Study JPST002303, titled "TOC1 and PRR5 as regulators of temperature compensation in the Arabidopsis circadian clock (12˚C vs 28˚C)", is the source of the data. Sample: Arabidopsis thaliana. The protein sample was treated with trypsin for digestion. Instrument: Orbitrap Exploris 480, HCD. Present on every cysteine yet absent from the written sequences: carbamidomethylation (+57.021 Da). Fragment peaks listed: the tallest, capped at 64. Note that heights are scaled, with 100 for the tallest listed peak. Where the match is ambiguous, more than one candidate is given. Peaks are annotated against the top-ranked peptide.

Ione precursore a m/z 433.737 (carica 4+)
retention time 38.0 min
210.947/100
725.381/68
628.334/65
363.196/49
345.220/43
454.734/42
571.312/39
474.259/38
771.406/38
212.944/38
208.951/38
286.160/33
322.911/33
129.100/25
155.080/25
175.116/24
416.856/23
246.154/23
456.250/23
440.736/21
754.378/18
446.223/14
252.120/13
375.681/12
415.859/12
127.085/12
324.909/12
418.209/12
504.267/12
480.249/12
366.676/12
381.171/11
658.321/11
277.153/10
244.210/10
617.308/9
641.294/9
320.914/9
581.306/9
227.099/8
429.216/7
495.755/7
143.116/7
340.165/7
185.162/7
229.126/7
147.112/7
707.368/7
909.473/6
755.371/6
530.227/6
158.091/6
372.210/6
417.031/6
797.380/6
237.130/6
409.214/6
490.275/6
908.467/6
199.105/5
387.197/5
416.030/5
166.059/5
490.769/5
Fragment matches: 127.085 = int. PG-CO, 155.080 = int. PG, 158.091 = y1-NH3, 175.116 = y1, 199.105 = int. PE-CO, 227.099 = int. PE, 229.126 = y2-NH3, 237.130 = int. HV, 246.154 = y2, 277.153 = y5-H2O^2, 286.160 = y5^2, 345.220 = y3, 363.196 = y7^2, 381.171 = int. PGPE, 409.214 = int. SAIH, 429.216 = b3, 446.223 = b8-NH3^2, 454.734 = b8^2, 456.250 = y4-H2O, 474.259 = y4, 495.755 = b9-NH3^2, 504.267 = b9^2, 571.312 = y5, 581.306 = b11^2, 628.334 = y6, 641.294 = b6-NH3, 658.321 = b6, 707.368 = y7-H2O, 725.381 = y7, 754.378 = b7-NH3, 771.406 = b7, 908.467 = b8, 909.473 = b8 M+1
Peptide call: KYHASAIHVPGPEVAR
Confidence: secure, 99%
Mods: none; Molecular formula: C78H122N24O21; Explained intensity: 59%; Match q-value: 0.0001